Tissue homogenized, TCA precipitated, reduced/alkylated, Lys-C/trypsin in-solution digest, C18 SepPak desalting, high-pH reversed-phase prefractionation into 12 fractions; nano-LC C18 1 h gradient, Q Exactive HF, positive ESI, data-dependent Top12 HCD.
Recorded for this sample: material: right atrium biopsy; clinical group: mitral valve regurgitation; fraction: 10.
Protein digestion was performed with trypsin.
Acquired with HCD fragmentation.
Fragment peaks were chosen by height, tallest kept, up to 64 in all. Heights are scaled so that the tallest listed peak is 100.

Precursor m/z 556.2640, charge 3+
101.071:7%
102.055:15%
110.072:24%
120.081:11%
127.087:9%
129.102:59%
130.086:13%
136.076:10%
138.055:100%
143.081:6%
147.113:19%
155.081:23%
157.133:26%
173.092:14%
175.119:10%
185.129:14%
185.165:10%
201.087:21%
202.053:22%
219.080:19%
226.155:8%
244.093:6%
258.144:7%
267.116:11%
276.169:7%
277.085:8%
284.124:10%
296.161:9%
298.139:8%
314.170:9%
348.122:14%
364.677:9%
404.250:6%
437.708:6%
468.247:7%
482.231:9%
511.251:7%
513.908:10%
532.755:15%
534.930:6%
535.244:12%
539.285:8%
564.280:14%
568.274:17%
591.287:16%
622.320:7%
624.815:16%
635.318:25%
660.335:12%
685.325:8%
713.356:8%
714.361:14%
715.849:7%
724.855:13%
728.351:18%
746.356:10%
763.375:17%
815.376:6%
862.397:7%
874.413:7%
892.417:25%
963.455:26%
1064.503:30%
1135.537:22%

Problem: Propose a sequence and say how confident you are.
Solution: AM[+15.9949]EALATAEQAC[+57.0215]KEK, probability 99%

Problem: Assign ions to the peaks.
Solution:
* 101.071 = Imm-Q
* 102.055 = Imm-E
* 129.102 = y1-H2O
* 130.086 = y1-NH3
* 147.113 = y1
* 155.081 = b2-CH4SO
* 219.080 = b2
* 258.144 = y2-H2O
* 284.124 = b3-CH4SO
* 296.161 = EAL-H2O internal
* 314.170 = EAL internal
* 348.122 = b3
* 404.250 = y3
* 437.708 = y7-H2O(2+)
* 468.247 = b5-CH4SO
* 482.231 = y8(2+)
* 532.755 = y9(2+)
* 534.930 = precursor-CH4SO(3+)
* 539.285 = b6-CH4SO
* 564.280 = y4
* 568.274 = y10(2+)
* 624.815 = y11(2+)
* 635.318 = y5
* 660.335 = y12(2+)
* 715.849 = y13-H2O(2+)
* 724.855 = y13(2+)
* 746.356 = y6-NH3
* 763.375 = y6
* 874.413 = y7-H2O
* 892.417 = y7
* 963.455 = y8
* 1064.503 = y9
* 1135.537 = y10

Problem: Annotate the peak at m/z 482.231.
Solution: The m/z 482.231 peak is y8(2+), meaning the last 8 residues (AEQACKEK), charge 2+.

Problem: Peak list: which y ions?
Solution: y1, y3, y4, y5, y6, y7, y8, y9, y10, y11, y12 and y13.